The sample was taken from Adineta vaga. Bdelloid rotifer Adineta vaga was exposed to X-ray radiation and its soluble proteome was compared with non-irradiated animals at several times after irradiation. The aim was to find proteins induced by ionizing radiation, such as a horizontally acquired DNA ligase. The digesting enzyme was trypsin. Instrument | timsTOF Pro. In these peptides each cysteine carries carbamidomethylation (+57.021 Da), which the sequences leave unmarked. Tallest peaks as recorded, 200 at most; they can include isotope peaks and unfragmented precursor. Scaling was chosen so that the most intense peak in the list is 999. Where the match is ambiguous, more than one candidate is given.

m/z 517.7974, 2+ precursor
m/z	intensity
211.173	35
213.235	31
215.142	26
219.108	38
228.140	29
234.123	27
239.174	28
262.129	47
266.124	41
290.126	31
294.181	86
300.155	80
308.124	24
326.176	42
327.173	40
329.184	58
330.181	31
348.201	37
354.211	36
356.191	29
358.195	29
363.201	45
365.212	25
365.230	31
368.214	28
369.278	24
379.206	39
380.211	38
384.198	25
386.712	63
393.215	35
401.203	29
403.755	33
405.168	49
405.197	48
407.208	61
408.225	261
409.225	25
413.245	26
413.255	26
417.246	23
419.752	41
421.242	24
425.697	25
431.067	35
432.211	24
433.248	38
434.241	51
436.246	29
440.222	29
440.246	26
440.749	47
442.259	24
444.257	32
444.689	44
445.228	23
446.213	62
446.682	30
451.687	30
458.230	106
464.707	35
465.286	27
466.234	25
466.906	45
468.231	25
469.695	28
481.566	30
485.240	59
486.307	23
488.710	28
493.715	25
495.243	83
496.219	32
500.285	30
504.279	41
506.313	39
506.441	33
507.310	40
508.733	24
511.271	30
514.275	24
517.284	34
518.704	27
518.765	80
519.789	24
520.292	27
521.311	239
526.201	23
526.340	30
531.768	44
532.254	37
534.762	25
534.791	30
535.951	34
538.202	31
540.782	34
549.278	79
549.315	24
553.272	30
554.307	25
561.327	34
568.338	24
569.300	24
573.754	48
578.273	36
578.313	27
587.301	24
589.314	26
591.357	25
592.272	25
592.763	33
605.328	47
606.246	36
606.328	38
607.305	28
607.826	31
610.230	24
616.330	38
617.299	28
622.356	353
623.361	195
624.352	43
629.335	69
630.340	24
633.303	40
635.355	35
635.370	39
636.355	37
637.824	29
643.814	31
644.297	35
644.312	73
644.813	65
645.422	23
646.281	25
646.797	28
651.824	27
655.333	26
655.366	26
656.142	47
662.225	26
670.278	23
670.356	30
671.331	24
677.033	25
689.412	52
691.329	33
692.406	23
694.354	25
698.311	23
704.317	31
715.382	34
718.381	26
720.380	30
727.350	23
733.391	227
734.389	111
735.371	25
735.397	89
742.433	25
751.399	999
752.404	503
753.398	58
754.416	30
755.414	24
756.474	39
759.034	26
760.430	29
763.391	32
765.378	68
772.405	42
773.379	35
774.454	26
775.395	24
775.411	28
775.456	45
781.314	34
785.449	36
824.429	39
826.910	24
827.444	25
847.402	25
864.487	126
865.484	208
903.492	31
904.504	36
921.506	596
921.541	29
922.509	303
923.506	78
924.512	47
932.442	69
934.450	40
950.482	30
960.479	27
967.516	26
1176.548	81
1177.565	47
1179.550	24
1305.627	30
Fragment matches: y2 +FK (294.181), y3 +N (408.225), y4 +I (521.311), y5 +T (622.356), y6 +E (751.399), y7 +I (864.487), y8 +G (921.506), b4 (413.245), y4-NH3 (504.279), y5-NH3 (605.328), y6-H2O (733.391), y8-H2O (903.492), int(GIE) (300.155), int(TIN) (329.184), int(GIET) (401.203), y3 13C (409.225), y5-NH3 13C (606.328), y5 13C (623.361), y6-H2O 13C (734.389), y6-H2O 13C2 (735.397), y6 13C (752.404), y8 13C (922.509), y8 13C2 (923.506), y8 13C3 (924.512)
Proposed peptide: LGIETINFK (prob. 0.65); alternatively IGIETINFK (prob. 0.35)
The sequence fits with Ile and with Leu.
Observed mass: 1033.580 Da